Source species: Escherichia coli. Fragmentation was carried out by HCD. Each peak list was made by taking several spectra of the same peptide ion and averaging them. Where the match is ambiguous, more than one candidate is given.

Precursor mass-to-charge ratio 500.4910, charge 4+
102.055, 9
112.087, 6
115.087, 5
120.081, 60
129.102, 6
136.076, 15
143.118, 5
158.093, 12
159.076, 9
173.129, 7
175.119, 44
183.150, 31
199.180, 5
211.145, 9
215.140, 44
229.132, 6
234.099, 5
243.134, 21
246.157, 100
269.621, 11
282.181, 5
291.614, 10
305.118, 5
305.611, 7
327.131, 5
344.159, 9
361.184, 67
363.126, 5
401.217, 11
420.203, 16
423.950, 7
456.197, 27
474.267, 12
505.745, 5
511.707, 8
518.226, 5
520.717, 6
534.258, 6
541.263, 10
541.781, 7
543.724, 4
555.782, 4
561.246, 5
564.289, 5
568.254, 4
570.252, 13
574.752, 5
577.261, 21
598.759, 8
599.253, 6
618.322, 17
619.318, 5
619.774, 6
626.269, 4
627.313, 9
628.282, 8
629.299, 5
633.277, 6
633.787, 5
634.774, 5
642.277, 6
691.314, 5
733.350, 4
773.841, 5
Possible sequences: {"IEPIAELFSDLDGSIDAR and a potassium ion in place of a proton (+37.956 Da), position not fixed by the fragments": 0.99}
Annotation:
102.055: immonium E
112.087: immonium R-NH3
120.081: immonium F
158.093: y1-NH3
175.119: y1
183.150: int PI-CO
211.145: int PI
215.140: a2
229.132: y2-NH3
243.134: b2
246.157: y2
282.181: int PIA
344.159: y3-NH3
361.184: y3
474.267: y4
543.724: y10++
618.322: y6
619.318: y6 isotope
733.350: y7
773.841: y14++